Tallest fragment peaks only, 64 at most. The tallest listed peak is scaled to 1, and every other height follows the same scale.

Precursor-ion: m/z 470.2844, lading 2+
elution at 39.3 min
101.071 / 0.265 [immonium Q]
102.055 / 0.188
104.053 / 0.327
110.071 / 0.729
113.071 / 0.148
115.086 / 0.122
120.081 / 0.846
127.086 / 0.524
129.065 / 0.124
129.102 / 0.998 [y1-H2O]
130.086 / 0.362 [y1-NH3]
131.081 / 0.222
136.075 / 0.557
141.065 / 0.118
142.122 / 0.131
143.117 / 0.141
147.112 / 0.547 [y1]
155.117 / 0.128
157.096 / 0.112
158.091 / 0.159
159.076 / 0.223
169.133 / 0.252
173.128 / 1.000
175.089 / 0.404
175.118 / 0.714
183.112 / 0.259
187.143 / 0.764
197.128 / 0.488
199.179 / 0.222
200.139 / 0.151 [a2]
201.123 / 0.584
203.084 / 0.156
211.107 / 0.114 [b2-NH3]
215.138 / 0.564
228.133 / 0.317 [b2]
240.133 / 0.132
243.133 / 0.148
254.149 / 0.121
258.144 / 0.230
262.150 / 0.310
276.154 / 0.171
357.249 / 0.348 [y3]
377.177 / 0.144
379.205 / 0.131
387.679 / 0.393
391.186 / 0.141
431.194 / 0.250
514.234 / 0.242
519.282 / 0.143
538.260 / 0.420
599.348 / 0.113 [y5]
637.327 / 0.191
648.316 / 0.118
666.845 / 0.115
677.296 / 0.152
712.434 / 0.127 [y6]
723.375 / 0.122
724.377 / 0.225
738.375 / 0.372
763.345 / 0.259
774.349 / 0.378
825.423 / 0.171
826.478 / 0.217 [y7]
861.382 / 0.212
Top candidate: ININQPLK (prob. 90%)
Modifications: none; Matched intensity: 19%; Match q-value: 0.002; Measured neutral mass: 938.554 Da; Residues the ladder does not order: N4-Q5, P6-L7

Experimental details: Taxonomy: Drosophila melanogaster. Cleavage enzyme: trypsin. Measured on Q Exactive (HCD).